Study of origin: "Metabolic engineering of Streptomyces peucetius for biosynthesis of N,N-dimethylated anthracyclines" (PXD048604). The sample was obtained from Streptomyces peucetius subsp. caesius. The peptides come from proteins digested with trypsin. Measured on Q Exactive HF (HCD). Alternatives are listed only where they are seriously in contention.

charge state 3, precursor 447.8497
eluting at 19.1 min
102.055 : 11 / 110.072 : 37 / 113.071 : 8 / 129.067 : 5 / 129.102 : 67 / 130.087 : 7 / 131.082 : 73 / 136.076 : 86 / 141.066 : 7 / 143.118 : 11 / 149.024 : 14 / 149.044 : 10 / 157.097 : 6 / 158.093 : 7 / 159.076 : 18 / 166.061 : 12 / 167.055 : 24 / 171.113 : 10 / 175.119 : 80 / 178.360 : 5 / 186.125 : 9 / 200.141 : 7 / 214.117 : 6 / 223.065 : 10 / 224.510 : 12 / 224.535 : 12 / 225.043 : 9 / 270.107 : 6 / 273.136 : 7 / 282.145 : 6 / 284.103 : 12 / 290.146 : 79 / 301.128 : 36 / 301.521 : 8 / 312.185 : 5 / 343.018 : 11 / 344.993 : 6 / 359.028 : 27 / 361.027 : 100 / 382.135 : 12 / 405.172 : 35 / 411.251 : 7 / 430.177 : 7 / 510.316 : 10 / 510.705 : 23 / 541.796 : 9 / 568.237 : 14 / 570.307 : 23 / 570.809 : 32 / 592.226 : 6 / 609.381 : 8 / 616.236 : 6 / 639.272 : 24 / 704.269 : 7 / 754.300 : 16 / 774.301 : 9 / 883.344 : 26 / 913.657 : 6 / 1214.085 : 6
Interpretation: SAYHEDAYDDR [99%]
Molecular formula: C56H76N16O23 | Precursor neutral mass: 1340.527 Da | Order not fixed by the main ion series: S1-A2
Peaks accounted for:
mz,ion
175.119,y1+
290.146,y2+
405.172,y3+
568.237,y4+
639.272,y5+
754.300,y6+
883.344,y7+
510.705,y8++
159.076,b2+
774.301,b7+
158.093,y1-NH3+
141.066,b2-H2O+
131.082,a2+
273.136,int. YH-CO
301.128,int. YH
382.135,int. HED
102.055,imm E
110.072,imm H
136.076,imm Y